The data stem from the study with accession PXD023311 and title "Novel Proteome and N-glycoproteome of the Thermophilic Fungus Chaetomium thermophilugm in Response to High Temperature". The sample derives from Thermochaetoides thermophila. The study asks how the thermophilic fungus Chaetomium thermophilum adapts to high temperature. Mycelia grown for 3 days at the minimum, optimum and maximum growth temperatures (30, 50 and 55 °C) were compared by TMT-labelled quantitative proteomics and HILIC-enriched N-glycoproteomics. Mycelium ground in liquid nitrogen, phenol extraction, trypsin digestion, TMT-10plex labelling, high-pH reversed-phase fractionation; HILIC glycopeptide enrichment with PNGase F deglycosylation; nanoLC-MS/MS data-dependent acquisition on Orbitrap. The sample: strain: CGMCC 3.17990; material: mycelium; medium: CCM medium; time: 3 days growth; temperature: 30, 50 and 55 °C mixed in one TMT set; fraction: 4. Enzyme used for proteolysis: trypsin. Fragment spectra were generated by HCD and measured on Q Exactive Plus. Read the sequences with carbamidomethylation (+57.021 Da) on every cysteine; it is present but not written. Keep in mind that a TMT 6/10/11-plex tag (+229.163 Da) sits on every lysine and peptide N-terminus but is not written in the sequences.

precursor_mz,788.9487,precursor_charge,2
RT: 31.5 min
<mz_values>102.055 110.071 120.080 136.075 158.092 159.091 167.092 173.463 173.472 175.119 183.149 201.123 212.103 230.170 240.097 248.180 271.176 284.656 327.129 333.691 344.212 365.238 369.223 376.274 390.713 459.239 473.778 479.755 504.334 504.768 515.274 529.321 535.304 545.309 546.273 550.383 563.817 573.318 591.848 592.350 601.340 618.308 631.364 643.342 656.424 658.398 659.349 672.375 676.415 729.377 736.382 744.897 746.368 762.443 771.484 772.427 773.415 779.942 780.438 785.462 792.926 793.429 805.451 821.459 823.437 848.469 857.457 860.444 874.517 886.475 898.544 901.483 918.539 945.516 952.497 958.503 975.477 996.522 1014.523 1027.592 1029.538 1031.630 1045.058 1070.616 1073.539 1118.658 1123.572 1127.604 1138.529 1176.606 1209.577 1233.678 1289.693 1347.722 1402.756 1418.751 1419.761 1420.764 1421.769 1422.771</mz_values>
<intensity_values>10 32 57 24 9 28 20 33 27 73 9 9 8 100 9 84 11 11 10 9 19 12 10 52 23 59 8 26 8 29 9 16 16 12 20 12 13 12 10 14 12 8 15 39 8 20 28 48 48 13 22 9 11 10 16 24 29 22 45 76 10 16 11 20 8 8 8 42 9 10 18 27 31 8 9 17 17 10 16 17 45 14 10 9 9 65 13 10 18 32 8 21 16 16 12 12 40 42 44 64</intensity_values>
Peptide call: NDSIIEGAFLIR
Match confidence: near certain
Modified residues: only the fixed ones
Molecular formula: C68[13C]4H118N17[15N]O21
Theoretical neutral mass: 1575.8823 Da
Precursor mass error: +0.3 ppm
From protein: Elongation factor 1-gamma-like protein (CTHT_0067860, G0SGX0)
Position in protein: 343-354
Peak labels: 102.055 = E immonium | 120.080 = F immonium | 158.092 = y1-NH3 | 175.119 = y1 | 230.170 = intact tag | 271.176 = y2-NH3 | 344.212 = b1 | 459.239 = b2 | 546.273 = b3 | 631.364 = a4 | 659.349 = b4 | 676.415 = y6 | 772.427 = b5 | 779.942 = parent-H2O++ | 780.438 = parent-NH3++ | 805.451 = y7 | 901.483 = b6 | 918.539 = y8 | 958.503 = b7 | 1029.538 = b8 | 1031.630 = y9 | 1118.658 = y10 | 1176.606 = b9 | 1233.678 = y11 | 1289.693 = b10 | 1402.756 = b11